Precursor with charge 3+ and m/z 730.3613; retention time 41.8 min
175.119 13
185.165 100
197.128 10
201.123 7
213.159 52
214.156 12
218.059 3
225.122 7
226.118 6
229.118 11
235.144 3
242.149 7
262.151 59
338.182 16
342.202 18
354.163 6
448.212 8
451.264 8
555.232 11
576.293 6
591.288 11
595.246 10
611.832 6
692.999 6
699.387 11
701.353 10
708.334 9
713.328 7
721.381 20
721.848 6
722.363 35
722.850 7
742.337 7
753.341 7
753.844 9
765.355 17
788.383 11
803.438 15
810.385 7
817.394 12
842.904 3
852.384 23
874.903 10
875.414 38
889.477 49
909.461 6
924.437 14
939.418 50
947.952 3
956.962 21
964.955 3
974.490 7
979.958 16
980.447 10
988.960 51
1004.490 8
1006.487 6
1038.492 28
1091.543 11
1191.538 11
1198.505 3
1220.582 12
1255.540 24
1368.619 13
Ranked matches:
1. IVEVDKHIGC[+57.0215]VSSGLM[+15.9949]ADSR [99%]
Modifications: carbamidomethylation on C10 and oxidation on M16 | Chemical formula: C90H153N27O32S2 | Theoretical neutral mass: 2188.0616 Da | Error: +0.2 ppm | Intensity explained: 69% | Backbone bonds with an ion: 17 of 19
Fragment ions: 185.165 -> a2 | 262.151 -> y2 | 213.159 -> b2 | 988.960 -> y18^2 | 939.418 -> y9 | 875.414 -> y9-CH4SO | 1038.492 -> y10 | 1255.540 -> y12 | 852.384 -> y8 | 956.962 -> y18-CH4SO^2 | 342.202 -> b3 | 765.355 -> y7 | 979.958 -> y18-H2O^2 | 803.438 -> b7-H2O | 924.437 -> y17^2 | 175.119 -> y1 | 1368.619 -> y13 | 817.394 -> y15^2 | 229.118 -> internal VE | 1191.538 -> y12-CH4SO | 788.383 -> y8-CH4SO | 595.246 -> y5 | 701.353 -> y7-CH4SO | 980.447 -> y18-NH3^2 | 874.903 -> y16^2 | 708.334 -> y6 | 753.844 -> y14^2 isotope | 448.212 -> y4 | 201.123 -> internal VE-CO | 753.341 -> y14^2 | 974.490 -> y10-CH4SO | 576.293 -> b10^2 | 218.059 -> internal GC[+57.0215] | 842.904 -> y16-CH4SO^2 | 1198.505 -> y11

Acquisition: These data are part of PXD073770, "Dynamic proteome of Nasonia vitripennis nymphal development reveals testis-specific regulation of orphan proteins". Sample origin: Nasonia vitripennis. The protease used was trypsin. Instrument of acquisition: Q Exactive HF.